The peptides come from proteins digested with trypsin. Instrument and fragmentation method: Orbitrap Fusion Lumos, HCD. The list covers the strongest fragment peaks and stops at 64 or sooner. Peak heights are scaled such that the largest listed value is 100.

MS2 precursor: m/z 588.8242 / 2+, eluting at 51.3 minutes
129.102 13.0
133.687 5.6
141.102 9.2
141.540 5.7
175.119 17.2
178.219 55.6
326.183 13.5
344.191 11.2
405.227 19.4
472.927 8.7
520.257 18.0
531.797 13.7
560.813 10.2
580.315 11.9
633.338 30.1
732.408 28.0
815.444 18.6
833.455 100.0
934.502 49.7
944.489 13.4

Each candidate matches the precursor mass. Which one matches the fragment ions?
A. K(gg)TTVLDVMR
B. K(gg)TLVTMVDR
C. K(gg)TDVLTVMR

Answer: A
The matched b and y ions number 8 for A, 5 for B and 5 for C.

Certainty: 0.99
Interpreted peaks:
y1	175.119
b2-18	326.183
b2	344.191
y3	405.227
y4	520.257
p-17^2+	580.315
y5	633.338
y6	732.408
y7-18	815.444
y7	833.455
y8	934.502